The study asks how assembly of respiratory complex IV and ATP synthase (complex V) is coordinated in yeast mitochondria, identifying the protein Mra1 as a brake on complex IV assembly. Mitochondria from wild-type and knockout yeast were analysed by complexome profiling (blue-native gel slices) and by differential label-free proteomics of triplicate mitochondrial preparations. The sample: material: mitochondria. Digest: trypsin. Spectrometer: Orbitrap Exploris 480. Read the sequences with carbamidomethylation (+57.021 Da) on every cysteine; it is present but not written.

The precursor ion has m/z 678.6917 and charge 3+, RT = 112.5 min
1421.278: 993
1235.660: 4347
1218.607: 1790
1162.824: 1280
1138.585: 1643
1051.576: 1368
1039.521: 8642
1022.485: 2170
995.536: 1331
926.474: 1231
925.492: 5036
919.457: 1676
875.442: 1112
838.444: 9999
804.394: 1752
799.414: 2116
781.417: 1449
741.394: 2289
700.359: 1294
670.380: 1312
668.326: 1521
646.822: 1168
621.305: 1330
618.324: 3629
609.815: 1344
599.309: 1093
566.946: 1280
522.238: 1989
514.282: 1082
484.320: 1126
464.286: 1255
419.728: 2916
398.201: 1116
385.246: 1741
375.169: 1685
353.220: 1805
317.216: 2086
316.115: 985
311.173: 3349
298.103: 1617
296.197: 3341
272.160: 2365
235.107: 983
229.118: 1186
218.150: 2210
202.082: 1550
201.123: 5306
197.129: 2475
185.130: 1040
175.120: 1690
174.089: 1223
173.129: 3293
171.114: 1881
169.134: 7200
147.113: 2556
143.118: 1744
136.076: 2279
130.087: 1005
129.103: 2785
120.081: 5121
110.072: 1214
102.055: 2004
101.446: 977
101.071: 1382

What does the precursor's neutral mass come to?
2033.053 Da, obtained as 3 × (m/z − 1.00728).

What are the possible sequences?
1. ISLAVEGEPVNSPNYFVAK: 0.99

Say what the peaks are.
838.444 [y(7)], 1039.521 [y(9)], 169.134 [internal PV-28], 201.123 [b(2)], 120.081 [imm(F)], 925.492 [y(8)], 1235.660 [y(11)], 618.324 [y(11)^2+], 311.173 [internal PVN], 296.197 [b(3)-18], 173.129 [a(2)], 419.728 [y(7)^2+], 129.103 [y(1)-18], 147.113 [y(1)], 197.129 [internal PV], 272.160 [internal SLA], 741.394 [y(6)], 136.076 [imm(Y)], 218.150 [y(2)], 1022.485 [y(9)-17], 799.414 [b(8)], 317.216 [y(3)], 102.055 [imm(E)], 522.238 [internal PNYF], 171.114 [internal AV], 1218.607 [y(11)-17], 143.118 [internal AV-28], 385.246 [b(4)], 375.169 [internal PNY], 1138.585 [y(10)], 298.103 [internal EGE-18], 202.082 [internal NS], 781.417 [b(8)-18], 609.815 [y(11)-17^2+], 995.536 [b(10)], 621.305 [internal PNYFV], 670.380 [b(7)], 464.286 [y(4)], 174.089 [internal NS-28], 229.118 [internal VE], 484.320 [b(5)], 398.201 [internal PVNS], 185.130 [internal LA], 130.087 [y(1)-17], 316.115 [internal EGE]

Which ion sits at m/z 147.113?
m/z 147.113 is assigned as y(1), that is, the last residue (K), charge 1+.